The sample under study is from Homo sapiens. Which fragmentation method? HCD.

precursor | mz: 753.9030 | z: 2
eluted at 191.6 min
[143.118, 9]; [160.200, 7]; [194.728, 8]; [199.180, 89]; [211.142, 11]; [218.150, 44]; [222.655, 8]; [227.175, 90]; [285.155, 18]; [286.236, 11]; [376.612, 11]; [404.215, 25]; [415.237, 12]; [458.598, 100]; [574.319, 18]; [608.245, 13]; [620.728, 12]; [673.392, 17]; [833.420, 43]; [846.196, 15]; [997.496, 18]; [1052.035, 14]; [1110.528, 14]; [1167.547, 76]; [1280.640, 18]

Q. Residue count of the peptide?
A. The peptide is 14 residues long.

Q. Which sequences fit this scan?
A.
1. ILLGNYC[+57.0215]VAVADAK, probability 0.99

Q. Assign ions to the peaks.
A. a(2) at 199.180, y(2) at 218.150, b(2) at 227.175, internal LGN at 285.155, y(4) at 404.215, y(6) at 574.319, y(7) at 673.392, y(8) at 833.420, y(10) at 1110.528, y(11) at 1167.547, y(12) at 1280.640

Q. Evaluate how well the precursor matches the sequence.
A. theoretical_mz=753.9029; error=+0.2 ppm.